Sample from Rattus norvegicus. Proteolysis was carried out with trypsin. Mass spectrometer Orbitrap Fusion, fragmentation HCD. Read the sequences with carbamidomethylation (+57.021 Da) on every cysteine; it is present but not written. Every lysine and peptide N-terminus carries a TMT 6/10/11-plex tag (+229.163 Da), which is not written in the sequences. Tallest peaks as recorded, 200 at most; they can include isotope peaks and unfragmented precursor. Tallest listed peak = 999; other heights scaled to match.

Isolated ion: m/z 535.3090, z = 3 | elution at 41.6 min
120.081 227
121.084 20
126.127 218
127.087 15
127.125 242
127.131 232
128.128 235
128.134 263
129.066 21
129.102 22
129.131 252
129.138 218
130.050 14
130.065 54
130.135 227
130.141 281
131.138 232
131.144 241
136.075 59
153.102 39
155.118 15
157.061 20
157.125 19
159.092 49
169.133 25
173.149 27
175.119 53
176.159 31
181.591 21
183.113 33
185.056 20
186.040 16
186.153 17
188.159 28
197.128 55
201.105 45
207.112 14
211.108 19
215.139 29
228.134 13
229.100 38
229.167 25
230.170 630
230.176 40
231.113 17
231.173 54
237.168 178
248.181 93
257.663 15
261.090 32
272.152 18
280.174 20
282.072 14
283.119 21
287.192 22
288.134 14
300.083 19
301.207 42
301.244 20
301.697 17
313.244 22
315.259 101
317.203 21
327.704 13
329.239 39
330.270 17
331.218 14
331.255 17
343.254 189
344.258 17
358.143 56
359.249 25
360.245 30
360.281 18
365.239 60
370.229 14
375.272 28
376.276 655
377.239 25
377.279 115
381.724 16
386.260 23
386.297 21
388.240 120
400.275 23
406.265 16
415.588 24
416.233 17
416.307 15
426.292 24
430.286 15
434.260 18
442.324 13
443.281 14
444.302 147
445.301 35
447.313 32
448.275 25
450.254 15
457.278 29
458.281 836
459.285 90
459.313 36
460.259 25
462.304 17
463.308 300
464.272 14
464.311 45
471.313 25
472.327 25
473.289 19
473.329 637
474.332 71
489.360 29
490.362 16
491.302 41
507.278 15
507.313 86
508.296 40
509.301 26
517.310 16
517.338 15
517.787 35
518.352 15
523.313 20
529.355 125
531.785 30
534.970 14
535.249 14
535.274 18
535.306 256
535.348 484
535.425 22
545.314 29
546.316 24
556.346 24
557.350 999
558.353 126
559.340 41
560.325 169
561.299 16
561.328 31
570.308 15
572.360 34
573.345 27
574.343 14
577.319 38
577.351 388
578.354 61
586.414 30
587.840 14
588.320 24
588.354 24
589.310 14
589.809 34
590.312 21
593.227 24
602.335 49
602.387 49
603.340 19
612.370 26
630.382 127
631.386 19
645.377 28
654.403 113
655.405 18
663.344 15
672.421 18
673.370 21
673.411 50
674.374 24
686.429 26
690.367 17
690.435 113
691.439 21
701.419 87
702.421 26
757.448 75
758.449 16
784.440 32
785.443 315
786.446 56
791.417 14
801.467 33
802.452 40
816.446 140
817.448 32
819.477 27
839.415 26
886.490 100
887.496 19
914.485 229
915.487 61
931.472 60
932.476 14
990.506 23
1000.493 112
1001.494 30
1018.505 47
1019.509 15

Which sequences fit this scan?
LDVPMELNSK
ID confidence: secure, 99%

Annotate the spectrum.
557.350 [b3]; 458.281 [b2]; 376.276 [y1]; 230.170 [whole tag]; 577.351 [y3]; 785.443 [b5]; 463.308 [y2]; 130.141 [tag reporter]; 128.134 [tag reporter]; 535.306 [prec^3]; 129.131 [tag reporter]; 127.125 [tag reporter]; 131.144 [tag reporter]; 128.128 [tag reporter]; 131.138 [tag reporter]; 127.131 [tag reporter]; 914.485 [b6]; 130.135 [tag reporter]; 126.127 [tag reporter]; 129.138 [tag reporter]; 343.254 [b1]; 560.325 [y3-NH3]; 558.353 [b3+i]; 529.355 [a3]; 377.279 [y1+i]; 654.403 [b4]; 690.435 [y4]; 315.259 [a1]; 886.490 [a6]; 459.285 [b2+i]; 757.448 [a5]; 915.487 [b6+i]; 578.354 [y3+i]; 786.446 [b5+i]; 358.143 [internal-PME]; 197.128 [internal-VP]; 231.173 [whole tag+i]; 673.411 [y4-NH3]; 201.105 [internal-PM-CO]; 464.311 [y2+i]; 559.340 [y3-H2O]; 802.452 [y5-NH3]; 229.100 [internal-PM]; 801.467 [y5-H2O]; 261.090 [internal-ME]; 561.328 [y3-NH3+i]; 819.477 [y5]; 169.133 [internal-VP-CO]; 359.249 [y1-NH3]; 691.439 [y4+i]; 280.174 [y3-H2O^2]; 887.496 [a6+i]; 672.421 [y4-H2O]; 655.405 [b4+i]; 344.258 [b1+i]; 758.449 [a5+i]; 430.286 [a2]; 228.134 [internal-LN]

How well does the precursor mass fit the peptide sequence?
The m/z calculates to 535.3092, so the error is -0.3 ppm.

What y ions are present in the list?
y1, y2, y3, y4 and y5.

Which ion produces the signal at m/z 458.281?
The peak at m/z 458.281 is b2: the first 2 residues (LD), charge 1+.